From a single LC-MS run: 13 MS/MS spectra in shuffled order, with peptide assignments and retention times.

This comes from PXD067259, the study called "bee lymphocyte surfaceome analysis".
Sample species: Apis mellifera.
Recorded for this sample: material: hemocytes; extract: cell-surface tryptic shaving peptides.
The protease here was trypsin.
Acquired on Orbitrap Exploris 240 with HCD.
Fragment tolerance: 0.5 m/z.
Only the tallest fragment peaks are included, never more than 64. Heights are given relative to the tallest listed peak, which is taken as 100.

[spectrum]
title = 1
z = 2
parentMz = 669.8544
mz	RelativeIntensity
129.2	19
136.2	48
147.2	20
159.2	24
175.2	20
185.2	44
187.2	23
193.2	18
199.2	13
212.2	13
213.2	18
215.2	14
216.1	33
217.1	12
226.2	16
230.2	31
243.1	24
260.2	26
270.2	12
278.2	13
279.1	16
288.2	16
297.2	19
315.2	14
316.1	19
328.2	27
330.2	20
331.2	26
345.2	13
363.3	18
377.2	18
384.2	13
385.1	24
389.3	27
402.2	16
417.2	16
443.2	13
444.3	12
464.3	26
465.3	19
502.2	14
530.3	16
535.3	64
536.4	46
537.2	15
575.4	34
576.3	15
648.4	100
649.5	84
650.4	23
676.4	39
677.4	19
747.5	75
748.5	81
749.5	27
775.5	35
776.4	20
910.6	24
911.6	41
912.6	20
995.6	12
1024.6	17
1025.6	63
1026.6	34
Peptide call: VSQNYVIATSTR
Match probability: 99%
Labelled peaks: 648.4 is y6; 747.5 is y7; 535.3 is y5; 136.2 is imm. Y; 464.3 is y4; 910.6 is y8; 159.2 is a2; 187.2 is b2; 175.2 is y1; 297.2 is b3-H2O; 363.3 is y3; 1024.6 is y9; 315.2 is b3
RT: 15.1 min

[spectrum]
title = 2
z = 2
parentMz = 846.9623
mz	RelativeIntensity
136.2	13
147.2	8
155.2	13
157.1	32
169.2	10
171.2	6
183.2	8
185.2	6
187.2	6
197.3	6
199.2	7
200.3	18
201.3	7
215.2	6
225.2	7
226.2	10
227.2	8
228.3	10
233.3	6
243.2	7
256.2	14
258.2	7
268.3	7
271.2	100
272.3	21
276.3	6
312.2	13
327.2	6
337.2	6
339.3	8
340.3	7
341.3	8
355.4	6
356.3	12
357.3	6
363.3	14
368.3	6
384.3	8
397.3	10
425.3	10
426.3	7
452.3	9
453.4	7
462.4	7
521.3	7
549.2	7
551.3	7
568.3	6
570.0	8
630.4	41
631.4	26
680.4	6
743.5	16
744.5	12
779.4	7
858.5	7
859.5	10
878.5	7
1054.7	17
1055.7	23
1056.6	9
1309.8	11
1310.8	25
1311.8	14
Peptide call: GVNLPGTPVDLPAVSEK
Match probability: 99%
Labelled peaks: 271.2 is b3; 630.4 is y6; 157.1 is b2; 1054.7 is y10; 743.5 is y7; 363.3 is y3; 356.3 is a4; 1309.8 is y13; 147.2 is y1; 384.3 is b4; 521.3 is b6-NH3; 858.5 is y8; 243.2 is a3; 258.2 is y2-H2O; 462.4 is y4; 276.3 is y2
RT: 40.4 min

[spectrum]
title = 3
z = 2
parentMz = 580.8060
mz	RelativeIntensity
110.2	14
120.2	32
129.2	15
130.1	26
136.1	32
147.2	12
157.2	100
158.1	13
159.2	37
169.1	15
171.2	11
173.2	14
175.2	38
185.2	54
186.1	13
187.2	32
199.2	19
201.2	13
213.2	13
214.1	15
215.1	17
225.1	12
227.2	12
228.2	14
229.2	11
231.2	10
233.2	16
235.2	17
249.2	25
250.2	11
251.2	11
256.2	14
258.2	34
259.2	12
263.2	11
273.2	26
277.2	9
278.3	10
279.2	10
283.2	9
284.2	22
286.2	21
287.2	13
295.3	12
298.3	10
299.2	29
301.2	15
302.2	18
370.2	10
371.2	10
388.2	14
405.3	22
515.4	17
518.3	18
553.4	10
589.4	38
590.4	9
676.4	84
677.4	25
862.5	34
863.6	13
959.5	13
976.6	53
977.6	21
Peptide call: AINWSAITER
Match probability: 99%
Labelled peaks: 157.2 is a2; 676.4 is y6; 185.2 is b2; 976.6 is y8; 589.4 is y5; 175.2 is y1; 159.2 is imm. W; 862.5 is y7; 299.2 is b3; 677.4 is y6 isotope; 405.3 is y3; 286.2 is y2-H2O or y5-H2O++; 977.6 is y8 isotope; 518.3 is y4; 388.2 is y3-NH3; 863.6 is y7 isotope; 959.5 is y8-NH3; 295.3 is y5++; 590.4 is y5 isotope
RT: 31.2 min

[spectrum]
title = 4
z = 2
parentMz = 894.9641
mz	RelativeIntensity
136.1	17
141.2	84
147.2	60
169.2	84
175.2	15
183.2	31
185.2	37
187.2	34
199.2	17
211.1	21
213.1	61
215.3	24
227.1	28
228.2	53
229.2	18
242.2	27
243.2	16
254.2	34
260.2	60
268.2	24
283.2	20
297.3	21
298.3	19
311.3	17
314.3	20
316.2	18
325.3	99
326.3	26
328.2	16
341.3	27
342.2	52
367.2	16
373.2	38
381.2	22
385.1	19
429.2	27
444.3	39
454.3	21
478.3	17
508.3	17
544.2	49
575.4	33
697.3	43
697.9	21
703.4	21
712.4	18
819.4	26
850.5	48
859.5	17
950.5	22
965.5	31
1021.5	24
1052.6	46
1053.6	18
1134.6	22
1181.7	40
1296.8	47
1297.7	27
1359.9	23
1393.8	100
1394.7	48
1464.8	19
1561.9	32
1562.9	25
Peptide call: VKPAPDESDFQMALLK
Match probability: 99%
Labelled peaks: 1393.8 is y12; 325.3 is b3; 260.2 is y2; 147.2 is y1; 228.2 is b2; 1394.7 is y12 isotope; 850.5 is y7; 1296.8 is y11; 1052.6 is y9; 697.3 is y12++; 1181.7 is y10; 444.3 is y4; 373.2 is y3; 575.4 is y5; 1561.9 is y14; 965.5 is y8; 242.2 is y2-H2O; 1297.7 is y11 isotope; 1562.9 is y14 isotope; 211.1 is b2-NH3; 297.3 is a3; 703.4 is y6; 1464.8 is y13; 1053.6 is y9 isotope
RT: 36.0 min

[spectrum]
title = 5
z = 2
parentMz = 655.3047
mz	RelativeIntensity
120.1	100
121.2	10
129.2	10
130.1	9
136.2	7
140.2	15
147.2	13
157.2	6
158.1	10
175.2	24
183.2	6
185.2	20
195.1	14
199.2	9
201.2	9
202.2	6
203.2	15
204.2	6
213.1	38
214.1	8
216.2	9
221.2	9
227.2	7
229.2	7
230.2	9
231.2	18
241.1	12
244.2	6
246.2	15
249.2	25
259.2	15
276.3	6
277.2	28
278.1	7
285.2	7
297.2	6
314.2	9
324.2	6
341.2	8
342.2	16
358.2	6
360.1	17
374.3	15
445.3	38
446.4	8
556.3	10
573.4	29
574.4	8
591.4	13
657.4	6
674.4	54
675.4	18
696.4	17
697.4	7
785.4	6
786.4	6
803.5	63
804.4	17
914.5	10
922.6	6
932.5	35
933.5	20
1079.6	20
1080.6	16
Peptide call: ETFEETQAQAR
Match probability: 99%
Labelled peaks: 120.1 is imm. F; 803.5 is y7; 674.4 is y6; 445.3 is y4; 213.1 is b2-H2O; 932.5 is y8; 573.4 is y5; 175.2 is y1; 933.5 is y8 isotope; 1079.6 is y9; 231.2 is b2; 675.4 is y6 isotope; 360.1 is b3-H2O; 804.4 is y7 isotope; 1080.6 is y9 isotope; 203.2 is a2; 374.3 is y3; 246.2 is y2; 914.5 is y8-H2O; 158.1 is y1-NH3; 446.4 is y4 isotope; 574.4 is y5 isotope; 229.2 is y2-NH3; 786.4 is y7-NH3; 157.2 is y1-H2O; 657.4 is y6-NH3; 785.4 is y7-H2O
RT: 9.9 min

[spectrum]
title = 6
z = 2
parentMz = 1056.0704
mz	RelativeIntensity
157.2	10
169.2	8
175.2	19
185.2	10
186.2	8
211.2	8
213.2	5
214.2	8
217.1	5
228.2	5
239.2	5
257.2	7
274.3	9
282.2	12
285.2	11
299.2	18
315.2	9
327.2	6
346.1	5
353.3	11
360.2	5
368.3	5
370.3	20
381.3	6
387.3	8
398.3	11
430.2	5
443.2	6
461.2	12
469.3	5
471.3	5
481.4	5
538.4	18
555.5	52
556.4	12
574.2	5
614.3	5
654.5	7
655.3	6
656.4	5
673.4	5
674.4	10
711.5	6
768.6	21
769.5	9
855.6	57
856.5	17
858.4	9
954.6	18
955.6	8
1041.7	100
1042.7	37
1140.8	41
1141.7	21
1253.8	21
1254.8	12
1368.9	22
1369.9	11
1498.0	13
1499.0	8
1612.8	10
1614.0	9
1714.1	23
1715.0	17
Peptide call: ALGGVTDEDLVSVSGGVPAIVR
Match probability: 99%
Labelled peaks: 1041.7 is y11; 855.6 is y9; 555.5 is y5; 1140.8 is y12; 1042.7 is y11 isotope; 1714.1 is y17; 1368.9 is y14; 1253.8 is y13; 1141.7 is y12 isotope; 768.6 is y8; 370.3 is a5 or y3-NH3; 175.2 is y1; 299.2 is b4; 538.4 is y5-NH3; 954.6 is y10; 1715.0 is y17 isotope; 856.5 is y9 isotope; 1498.0 is y15; 1254.8 is y13 isotope; 556.4 is y5 isotope; 282.2 is b4-NH3; 398.3 is b5; 1369.9 is y14 isotope; 185.2 is b2; 157.2 is a2 or y1-H2O; 1612.8 is y16; 858.4 is b9; 1614.0 is y16 isotope; 274.3 is y2; 769.5 is y8 isotope; 214.2 is a3; 955.6 is y10 isotope; 387.3 is y3; 1499.0 is y15 isotope; 654.5 is y6; 257.2 is y2-NH3; 381.3 is b5-NH3; 711.5 is y7; 614.3 is b7; 481.4 is b6-H2O; 471.3 is a6
RT: 46.7 min

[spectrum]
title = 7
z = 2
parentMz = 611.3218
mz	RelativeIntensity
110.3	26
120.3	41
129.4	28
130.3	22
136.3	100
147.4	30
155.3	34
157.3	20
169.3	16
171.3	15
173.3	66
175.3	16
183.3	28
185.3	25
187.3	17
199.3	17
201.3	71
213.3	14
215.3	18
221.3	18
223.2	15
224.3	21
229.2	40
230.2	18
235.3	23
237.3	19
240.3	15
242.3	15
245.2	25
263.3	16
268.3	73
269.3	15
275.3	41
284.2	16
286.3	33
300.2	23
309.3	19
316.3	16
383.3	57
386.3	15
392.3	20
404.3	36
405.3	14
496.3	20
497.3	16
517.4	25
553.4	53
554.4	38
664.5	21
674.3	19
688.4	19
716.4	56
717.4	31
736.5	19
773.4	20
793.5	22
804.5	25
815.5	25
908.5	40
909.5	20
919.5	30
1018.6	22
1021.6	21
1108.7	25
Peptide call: LSLDEFIEGAK
Match probability: 99%
Labelled peaks: 201.3 is b2; 173.3 is a2; 120.3 is imm. F; 275.3 is y3; 908.5 is y8; 404.3 is y4; 286.3 is a3; 147.4 is y1; 517.4 is y5; 1108.7 is y10; 793.5 is y7; 1021.6 is y9; 664.5 is y6; 909.5 is y8 isotope; 386.3 is y4-H2O
RT: 44.0 min

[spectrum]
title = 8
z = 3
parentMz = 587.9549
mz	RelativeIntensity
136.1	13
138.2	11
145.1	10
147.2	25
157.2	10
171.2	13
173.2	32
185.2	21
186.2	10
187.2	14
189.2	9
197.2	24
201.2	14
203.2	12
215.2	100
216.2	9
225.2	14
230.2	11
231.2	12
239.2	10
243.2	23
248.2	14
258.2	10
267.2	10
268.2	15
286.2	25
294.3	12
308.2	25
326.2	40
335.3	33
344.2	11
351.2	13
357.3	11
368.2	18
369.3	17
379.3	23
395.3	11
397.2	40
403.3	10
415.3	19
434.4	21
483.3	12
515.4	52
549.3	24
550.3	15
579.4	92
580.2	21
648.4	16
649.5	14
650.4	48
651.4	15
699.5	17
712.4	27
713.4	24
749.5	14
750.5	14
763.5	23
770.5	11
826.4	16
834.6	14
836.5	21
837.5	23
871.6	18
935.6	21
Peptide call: TEHTENLTSTVDVSTK
Match probability: 99%
Labelled peaks: 335.3 is y3; 712.4 is b6; 147.2 is y1; 549.3 is y5; 836.5 is y8; 434.4 is y4; 368.2 is b3; 648.4 is y6; 749.5 is y7; 248.2 is y2; 203.2 is a2; 231.2 is b2; 230.2 is y2-H2O
RT: 15.3 min

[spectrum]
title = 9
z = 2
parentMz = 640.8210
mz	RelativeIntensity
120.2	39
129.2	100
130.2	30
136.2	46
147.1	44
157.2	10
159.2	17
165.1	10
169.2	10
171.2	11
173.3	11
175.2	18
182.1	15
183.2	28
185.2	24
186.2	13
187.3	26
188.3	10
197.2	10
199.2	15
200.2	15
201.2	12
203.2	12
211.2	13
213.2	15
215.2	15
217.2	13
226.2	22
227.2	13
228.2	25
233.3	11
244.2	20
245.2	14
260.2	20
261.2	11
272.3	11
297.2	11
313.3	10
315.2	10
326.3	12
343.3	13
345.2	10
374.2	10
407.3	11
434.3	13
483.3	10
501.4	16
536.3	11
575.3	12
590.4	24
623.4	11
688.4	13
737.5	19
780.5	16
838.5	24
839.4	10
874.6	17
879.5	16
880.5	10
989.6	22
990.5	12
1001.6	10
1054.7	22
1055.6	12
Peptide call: ASDKVEDEFLK
Match probability: 99%
Labelled peaks: 129.2 is y1-H2O; 147.1 is y1; 120.2 is imm. F; 260.2 is y2; 159.2 is b2; 874.6 is b8; 501.4 is b5; 879.5 is y7; 780.5 is y6; 326.3 is y5++; 407.3 is y3; 536.3 is y4; 483.3 is b5-H2O; 374.2 is a4; 880.5 is y7 isotope
RT: 18.0 min

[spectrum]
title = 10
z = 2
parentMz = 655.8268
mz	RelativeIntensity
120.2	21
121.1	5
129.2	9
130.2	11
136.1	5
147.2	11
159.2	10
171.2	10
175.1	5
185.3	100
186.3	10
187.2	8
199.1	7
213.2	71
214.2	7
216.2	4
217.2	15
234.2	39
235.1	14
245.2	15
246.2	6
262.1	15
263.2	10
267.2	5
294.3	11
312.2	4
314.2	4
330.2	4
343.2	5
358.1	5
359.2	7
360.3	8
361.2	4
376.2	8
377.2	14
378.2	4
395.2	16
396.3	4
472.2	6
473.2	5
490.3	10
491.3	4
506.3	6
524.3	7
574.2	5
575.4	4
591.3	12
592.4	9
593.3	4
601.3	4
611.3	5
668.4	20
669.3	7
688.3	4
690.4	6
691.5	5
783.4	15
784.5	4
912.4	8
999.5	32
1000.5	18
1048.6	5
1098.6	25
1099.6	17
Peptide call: LVVSEDGSETFK
Match probability: 99%
Labelled peaks: 185.3 is a2; 213.2 is b2; 999.5 is y9; 1098.6 is y10; 120.2 is imm. F; 668.4 is y6; 1000.5 is y9 isotope; 1099.6 is y10 isotope; 395.2 is y3; 783.4 is y7; 130.2 is y1-NH3; 294.3 is y2 or b3-H2O; 147.2 is y1; 129.2 is y1-H2O; 912.4 is y8; 669.3 is y6 isotope; 524.3 is y4; 506.3 is y4-H2O; 611.3 is y5; 784.5 is y7 isotope; 312.2 is b3; 396.3 is y3 isotope
RT: 19.8 min

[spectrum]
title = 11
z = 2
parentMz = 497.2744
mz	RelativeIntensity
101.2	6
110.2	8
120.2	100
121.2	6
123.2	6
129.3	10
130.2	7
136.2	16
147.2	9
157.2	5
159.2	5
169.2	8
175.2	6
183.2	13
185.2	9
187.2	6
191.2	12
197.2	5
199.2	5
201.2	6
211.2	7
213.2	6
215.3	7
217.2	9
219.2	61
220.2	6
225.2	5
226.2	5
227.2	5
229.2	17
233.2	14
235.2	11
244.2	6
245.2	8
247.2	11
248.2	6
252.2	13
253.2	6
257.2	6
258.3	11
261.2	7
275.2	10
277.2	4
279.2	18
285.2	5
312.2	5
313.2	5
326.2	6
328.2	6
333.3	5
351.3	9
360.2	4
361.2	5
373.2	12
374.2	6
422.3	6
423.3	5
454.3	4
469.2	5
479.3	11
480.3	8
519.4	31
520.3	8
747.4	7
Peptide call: FVLDPFQK
Match probability: 99%
Labelled peaks: 219.2 is a2; 519.4 is y4; 229.2 is b2-H2O; 247.2 is b2; 258.3 is y2-NH3; 129.3 is y1-H2O; 275.2 is y2; 147.2 is y1; 520.3 is y4 isotope; 747.4 is y6; 257.2 is y2-H2O; 422.3 is y3; 360.2 is b3
RT: 37.9 min

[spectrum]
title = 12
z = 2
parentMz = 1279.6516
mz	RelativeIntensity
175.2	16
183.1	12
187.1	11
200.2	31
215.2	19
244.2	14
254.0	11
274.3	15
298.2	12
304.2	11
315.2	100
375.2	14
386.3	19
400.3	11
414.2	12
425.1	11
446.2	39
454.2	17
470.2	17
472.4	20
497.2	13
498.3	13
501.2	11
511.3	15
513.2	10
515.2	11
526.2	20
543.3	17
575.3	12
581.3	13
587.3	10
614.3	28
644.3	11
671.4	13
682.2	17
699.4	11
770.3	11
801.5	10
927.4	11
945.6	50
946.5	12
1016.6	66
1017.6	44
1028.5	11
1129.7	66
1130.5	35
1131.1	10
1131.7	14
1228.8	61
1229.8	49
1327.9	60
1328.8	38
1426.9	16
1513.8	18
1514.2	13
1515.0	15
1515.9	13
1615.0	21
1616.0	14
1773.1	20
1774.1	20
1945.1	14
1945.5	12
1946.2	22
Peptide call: AQDVEAGDGTTSVVVIAGSLLEAAER
Match probability: 99%
Labelled peaks: 315.2 is b3; 1129.7 is y11; 1016.6 is y10; 1228.8 is y12; 1327.9 is y13; 945.6 is y9; 1229.8 is y12 isotope; 1017.6 is y10 isotope; 446.2 is y4; 1328.8 is y13 isotope; 1130.5 is y11 isotope; 200.2 is b2; 614.3 is b6; 1615.0 is y16; 1773.1 is y18; 526.2 is b5-NH3; 1774.1 is y18 isotope; 386.3 is a4; 1513.8 is y15; 543.3 is b5; 1426.9 is y14; 175.2 is y1; 1945.1 is y20; 375.2 is y3; 1616.0 is y16 isotope; 671.4 is b7; 298.2 is b3-NH3; 414.2 is b4; 183.1 is b2-NH3; 575.3 is y5; 946.5 is y9 isotope; 304.2 is y2; 515.2 is a5; 1028.5 is b11-NH3; 927.4 is b10-NH3; 801.5 is y7
RT: 50.5 min

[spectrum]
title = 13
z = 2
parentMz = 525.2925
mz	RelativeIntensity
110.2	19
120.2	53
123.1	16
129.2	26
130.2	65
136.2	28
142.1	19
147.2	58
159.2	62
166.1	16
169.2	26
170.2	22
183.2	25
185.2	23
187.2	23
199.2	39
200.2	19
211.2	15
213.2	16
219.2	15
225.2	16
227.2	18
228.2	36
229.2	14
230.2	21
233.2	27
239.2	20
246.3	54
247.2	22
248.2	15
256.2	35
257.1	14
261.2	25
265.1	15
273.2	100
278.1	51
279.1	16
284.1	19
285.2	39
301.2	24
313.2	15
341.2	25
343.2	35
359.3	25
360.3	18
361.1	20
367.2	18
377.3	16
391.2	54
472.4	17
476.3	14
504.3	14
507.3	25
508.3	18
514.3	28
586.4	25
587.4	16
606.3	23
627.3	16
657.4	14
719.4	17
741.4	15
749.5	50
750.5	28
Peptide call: NWYNLIVK
Match probability: 99%
Labelled peaks: 273.2 is a2; 130.2 is y1-NH3; 159.2 is imm. W; 147.2 is y1; 246.3 is y2; 749.5 is y6; 228.2 is y2-H2O; 136.2 is imm. Y; 750.5 is y6 isotope; 129.2 is y1-H2O; 359.3 is y3; 586.4 is y5; 301.2 is b2; 284.1 is b2-NH3; 472.4 is y4
RT: 39.8 min